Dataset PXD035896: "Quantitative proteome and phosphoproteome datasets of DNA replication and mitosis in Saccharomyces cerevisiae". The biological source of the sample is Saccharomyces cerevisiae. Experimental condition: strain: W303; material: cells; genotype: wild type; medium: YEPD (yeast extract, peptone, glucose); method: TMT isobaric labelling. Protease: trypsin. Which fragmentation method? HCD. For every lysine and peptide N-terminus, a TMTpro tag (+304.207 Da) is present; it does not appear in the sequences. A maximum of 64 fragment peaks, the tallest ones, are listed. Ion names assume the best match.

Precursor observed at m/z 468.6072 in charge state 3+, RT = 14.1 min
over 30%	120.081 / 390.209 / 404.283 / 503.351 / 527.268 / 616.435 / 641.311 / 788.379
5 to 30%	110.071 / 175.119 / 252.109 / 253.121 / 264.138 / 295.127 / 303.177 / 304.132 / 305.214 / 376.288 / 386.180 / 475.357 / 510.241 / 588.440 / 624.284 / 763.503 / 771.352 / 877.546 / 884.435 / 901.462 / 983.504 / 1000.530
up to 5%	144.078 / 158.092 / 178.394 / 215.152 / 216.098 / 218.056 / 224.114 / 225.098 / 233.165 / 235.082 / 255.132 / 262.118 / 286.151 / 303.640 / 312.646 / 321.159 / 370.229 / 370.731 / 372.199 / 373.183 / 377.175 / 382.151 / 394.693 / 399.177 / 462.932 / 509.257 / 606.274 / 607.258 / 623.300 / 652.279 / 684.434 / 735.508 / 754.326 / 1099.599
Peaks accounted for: {"y(1)": 175.119, "y(2)": 303.177, "y(3)": 390.209, "y(4)": 527.268, "y(4)++": 264.138, "y(5)": 641.311, "y(5)++": 321.159, "y(6)": 788.379, "y(6)++": 394.693, "y(7)": 901.462, "y(8)": 1000.530, "b(1)": 404.283, "b(2)": 503.351, "b(3)": 616.435, "b(4)": 763.503, "b(5)": 877.546, "y(1)-NH3": 158.092, "y(2)-NH3": 286.151, "y(3)-H2O": 372.199, "y(3)-NH3": 373.183, "y(4)-H2O": 509.257, "y(4)-NH3": 510.241, "y(4)-H2O++": 255.132, "y(5)-H2O": 623.300, "y(5)-NH3": 624.284, "y(5)-NH3++": 312.646, "y(6)-NH3": 771.352, "y(6)-NH3++": 386.180, "y(7)-NH3": 884.435, "y(8)-NH3": 983.504, "a(1)": 376.288, "a(2)": 475.357, "a(3)": 588.440, "a(4)": 735.508, "parent-NH3+++": 462.932, "int. SQ": 216.098, "int. NH-CO": 224.114, "int. HS": 225.098, "int. NH": 252.109, "int. FN": 262.118, "int. FNH": 399.177, "immonium H": 110.071, "immonium F": 120.081, "intact tag": 305.214}
Likeliest peptide: VVLFNHSQR 0.99
Mods: only the fixed ones | Molecular formula: C57[13C]7H103N17[15N]2O16 | Share of listed intensity explained: 90% | Cleavages seen: 8 of 8 | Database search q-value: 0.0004 | Protein match: Deoxyuridine 5'-triphosphate nucleotidohydrolase (DUT1, P33317) | Organism: Saccharomyces cerevisiae